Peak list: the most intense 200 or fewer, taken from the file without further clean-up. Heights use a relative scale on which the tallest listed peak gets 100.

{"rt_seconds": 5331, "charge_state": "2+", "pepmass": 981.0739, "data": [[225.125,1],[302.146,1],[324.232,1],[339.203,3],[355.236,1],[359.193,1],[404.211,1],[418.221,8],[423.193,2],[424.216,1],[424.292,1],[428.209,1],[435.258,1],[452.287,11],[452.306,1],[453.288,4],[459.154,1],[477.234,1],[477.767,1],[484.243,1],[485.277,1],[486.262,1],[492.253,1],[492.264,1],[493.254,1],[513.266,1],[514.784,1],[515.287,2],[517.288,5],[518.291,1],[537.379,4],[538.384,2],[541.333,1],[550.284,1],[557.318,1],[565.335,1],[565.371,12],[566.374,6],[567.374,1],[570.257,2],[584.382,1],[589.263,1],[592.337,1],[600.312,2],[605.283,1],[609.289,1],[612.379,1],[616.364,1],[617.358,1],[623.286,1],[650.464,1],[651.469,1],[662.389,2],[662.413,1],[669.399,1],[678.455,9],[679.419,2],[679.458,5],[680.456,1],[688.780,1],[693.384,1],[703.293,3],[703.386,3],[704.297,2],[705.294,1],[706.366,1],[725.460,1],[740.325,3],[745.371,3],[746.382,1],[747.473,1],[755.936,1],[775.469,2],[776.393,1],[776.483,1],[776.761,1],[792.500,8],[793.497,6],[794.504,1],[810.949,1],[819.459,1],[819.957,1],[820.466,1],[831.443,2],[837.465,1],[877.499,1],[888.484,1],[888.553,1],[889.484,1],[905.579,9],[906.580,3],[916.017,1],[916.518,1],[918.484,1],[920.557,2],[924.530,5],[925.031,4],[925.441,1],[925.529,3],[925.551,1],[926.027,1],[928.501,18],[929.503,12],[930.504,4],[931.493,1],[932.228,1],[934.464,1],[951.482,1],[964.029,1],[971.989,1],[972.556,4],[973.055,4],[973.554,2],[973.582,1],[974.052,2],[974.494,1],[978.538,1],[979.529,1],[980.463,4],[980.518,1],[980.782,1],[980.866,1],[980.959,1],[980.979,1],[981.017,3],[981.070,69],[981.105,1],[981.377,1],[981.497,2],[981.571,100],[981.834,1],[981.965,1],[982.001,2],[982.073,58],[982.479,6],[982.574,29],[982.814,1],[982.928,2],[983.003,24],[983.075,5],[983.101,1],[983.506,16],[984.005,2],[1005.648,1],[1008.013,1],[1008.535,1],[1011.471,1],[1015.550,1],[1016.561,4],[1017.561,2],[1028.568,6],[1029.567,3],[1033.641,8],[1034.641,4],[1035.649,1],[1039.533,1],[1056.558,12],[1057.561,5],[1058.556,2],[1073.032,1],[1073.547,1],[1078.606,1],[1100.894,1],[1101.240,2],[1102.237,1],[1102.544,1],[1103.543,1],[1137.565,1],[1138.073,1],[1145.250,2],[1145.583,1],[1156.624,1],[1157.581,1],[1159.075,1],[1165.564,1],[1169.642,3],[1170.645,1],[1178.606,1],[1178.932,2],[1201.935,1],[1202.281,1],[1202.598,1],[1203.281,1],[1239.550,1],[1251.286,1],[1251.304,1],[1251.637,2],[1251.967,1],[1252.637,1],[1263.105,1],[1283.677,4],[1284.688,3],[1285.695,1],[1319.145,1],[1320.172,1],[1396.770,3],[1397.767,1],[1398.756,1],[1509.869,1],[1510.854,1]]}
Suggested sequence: IPLQILNIQPQSVVWGR 99%
Modifications: none; Chemical formula: C91H149N25O23; Precursor mass error: +3.8 ppm; Share of listed intensity explained: 43%; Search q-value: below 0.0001; Precursor neutral mass: 1960.133 Da
Identified fragments:
- 324.232: b(3)
- 339.203: internal PLQ
- 355.236: internal LQI
- 418.221: y(3)
- 424.292: a(4)
- 435.258: b(4)-NH3
- 452.287: b(4)
- 453.288: b(4) 13C
- 517.288: y(4)
- 518.291: y(4) 13C
- 537.379: a(5)
- 538.384: a(5) 13C
- 565.371: b(5)
- 566.374: b(5) 13C
- 567.374: b(5) 13C2
- 650.464: a(6)
- 651.469: a(6) 13C
- 678.455: b(6)
- 679.458: b(6) 13C
- 680.456: b(6) 13C2
- 703.386: y(6)
- 775.469: b(7)-NH3
- 792.500: b(7)
- 793.497: b(7) 13C
- 794.504: b(7) 13C2
- 810.949: y(14)-NH3^2
- 819.459: y(14)^2
- 819.957: y(14)^2 13C
- 820.466: y(14)^2 13C2
- 831.443: y(7)
- 888.553: b(8)-NH3
- 905.579: b(8)
- 906.580: b(8) 13C
- 916.017: y(16)-NH3^2
- 916.518: y(16)-NH3^2 13C
- 924.530: y(16)^2
- 925.031: y(16)^2 13C
- 925.529: y(16)^2 13C2
- 926.027: y(16)^2 13C3
- 928.501: y(8)
- 929.503: y(8) 13C
- 930.504: y(8) 13C2
- 972.556: precursor-NH3^2
- 973.055: precursor-NH3^2 13C
- 973.554: precursor-NH3^2 13C2
- 974.052: precursor-NH3^2 13C3
- 981.070: precursor^2
- 1005.648: a(9)
- 1033.641: b(9)
- 1034.641: b(9) 13C
- 1035.649: b(9) 13C2
- 1039.533: y(9)-NH3
- 1056.558: y(9)
- 1057.561: y(9) 13C
- 1058.556: y(9) 13C2
- 1169.642: y(10)
- 1170.645: y(10) 13C
- 1283.677: y(11)
- 1284.688: y(11) 13C
- 1285.695: y(11) 13C2
- 1396.770: y(12)
- 1397.767: y(12) 13C

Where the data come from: Taxon: Adineta vaga. Experimental condition: material: whole animal soluble protein extract. The digest was prepared with trypsin. Analysis was carried out on timsTOF Pro.